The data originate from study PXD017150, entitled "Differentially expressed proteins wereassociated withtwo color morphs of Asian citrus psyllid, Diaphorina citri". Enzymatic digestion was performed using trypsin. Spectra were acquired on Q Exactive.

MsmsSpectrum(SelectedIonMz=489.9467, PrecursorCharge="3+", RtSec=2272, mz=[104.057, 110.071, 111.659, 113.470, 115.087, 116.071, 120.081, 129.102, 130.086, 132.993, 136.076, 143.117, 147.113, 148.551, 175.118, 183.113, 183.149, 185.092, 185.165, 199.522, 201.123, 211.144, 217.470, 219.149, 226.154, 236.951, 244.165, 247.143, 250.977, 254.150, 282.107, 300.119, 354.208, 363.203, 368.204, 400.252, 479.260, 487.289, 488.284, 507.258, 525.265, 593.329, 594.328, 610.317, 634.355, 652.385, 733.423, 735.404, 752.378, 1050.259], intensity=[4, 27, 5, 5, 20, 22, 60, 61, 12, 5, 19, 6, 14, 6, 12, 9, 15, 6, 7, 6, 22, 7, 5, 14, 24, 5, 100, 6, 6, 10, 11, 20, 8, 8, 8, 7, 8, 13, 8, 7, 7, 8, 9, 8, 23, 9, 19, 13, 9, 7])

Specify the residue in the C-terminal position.
That is lysine (K).

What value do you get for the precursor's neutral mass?
Neutral mass = 3 × (m/z − 1.00728) = 1466.818 Da.

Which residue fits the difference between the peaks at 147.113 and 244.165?
The residue mass of proline (P) is 97.053, which matches the gap of 97.052.

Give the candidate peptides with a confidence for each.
{"PKPSDPLVFSGVPK": "99%"}

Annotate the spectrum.
- y(2), 244.165
- y(1)-H2O, 129.102
- Imm-F, 120.081
- b(2), 226.154
- y(6), 634.355
- int(PSD), 300.119
- y(7), 733.423
- int(PL-CO), 183.149
- int(VF-CO), 219.149
- y(1), 147.113
- y(5), 487.289
- b(7), 735.404
- y(1)-NH3, 130.086
- int(PSD-H2O), 282.107
- int(GVP), 254.150
- b(7)²⁺, 368.204
- b(5)-H2O, 507.258
- b(5), 525.265
- y(4), 400.252
- int(PL), 211.144
- int(VF), 247.143
- int(PS), 185.092

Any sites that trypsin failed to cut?
Count: 0.